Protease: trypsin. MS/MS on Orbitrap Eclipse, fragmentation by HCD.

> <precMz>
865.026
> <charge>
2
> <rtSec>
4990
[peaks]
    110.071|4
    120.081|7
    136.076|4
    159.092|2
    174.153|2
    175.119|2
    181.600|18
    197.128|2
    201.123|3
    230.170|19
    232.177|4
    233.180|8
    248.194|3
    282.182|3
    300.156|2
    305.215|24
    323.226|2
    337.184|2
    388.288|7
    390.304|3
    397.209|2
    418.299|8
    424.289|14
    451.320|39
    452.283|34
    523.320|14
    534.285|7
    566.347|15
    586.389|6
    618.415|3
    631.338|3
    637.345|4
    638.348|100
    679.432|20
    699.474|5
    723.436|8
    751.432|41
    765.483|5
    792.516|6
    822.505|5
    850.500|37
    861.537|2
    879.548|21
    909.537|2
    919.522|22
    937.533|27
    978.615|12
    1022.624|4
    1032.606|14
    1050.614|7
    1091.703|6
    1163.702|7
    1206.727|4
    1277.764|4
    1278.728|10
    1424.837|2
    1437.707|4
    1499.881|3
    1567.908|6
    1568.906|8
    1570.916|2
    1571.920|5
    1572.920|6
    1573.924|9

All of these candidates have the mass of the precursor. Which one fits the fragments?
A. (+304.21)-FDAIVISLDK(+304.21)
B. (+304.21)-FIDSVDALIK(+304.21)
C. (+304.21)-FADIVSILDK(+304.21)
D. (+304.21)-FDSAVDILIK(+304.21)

Candidate C.

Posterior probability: 0.99
Peak annotations:
120.08  imm F
201.12  internal SI
300.16  internal ADI
305.22  whole tag
424.29  a1
451.32  y1
452.28  b1
523.32  b2
566.35  y2
638.35  b3
679.43  y3
723.44  a4
751.43  b4
792.52  y4
822.51  a5
850.50  b5
861.54  y5-H2O
879.55  y5
909.54  a6
919.52  b6-H2O
937.53  b6
978.62  y6
1022.62  a7
1032.61  b7-H2O
1050.61  b7
1091.70  y7
1163.70  b8
1206.73  y8
1277.76  y9
1278.73  b9